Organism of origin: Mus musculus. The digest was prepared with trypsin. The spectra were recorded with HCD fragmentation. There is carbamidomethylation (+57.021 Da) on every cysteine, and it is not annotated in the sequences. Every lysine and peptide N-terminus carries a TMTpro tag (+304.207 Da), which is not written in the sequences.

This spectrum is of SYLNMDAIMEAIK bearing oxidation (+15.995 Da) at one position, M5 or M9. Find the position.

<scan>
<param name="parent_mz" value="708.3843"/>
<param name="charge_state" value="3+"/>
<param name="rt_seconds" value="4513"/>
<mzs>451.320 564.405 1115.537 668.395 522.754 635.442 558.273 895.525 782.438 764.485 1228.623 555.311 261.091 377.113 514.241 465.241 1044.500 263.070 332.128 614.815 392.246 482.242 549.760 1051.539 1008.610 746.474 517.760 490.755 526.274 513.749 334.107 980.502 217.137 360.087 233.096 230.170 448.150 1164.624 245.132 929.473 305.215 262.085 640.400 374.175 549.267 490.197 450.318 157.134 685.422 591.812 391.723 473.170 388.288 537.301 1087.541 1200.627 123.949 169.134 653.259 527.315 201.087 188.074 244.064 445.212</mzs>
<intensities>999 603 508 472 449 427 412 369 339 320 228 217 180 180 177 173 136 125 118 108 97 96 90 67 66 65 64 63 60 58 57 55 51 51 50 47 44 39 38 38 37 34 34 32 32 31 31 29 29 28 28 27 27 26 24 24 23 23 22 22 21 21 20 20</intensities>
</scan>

The ion evidence from y5 at 895.525, b7 at 1115.537 and b8 at 1228.623 matches a modified M5 and not a modification on M9. The modified residue is M5: SYLNM(+15.99)DAIMEAIK.

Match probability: 99%
Assignments: int(EA) (201.087), int(IM-28) (217.137), int(ME-28) (233.096), int(IM) (245.132), int(ME) (261.091), int(NM(+15.99)) (262.085), int(M(+15.99)D) (263.070), whole tag (305.215), int(MEA) (332.128), int(M(+15.99)DA) (334.107), int(IME) (374.175), int(NM(+15.99)D) (377.113), b1 (392.246), int(AIME) (445.212), int(NM(+15.99)DA) (448.150), y1 (451.320), int(LNM(+15.99)D) (490.197), a2 (527.315), b2-18 (537.301), b2 (555.311), y2 (564.405), y3 (635.442), a3 (640.400), b3 (668.395), y4-18 (746.474), y4 (764.485), b4 (782.438), y5 (895.525), b5 (929.473), b6-64 (980.502), y6 (1008.610), b6 (1044.500), b7-64 (1051.539), a7 (1087.541), b7 (1115.537), b8-64 (1164.624), a8 (1200.627), b8 (1228.623)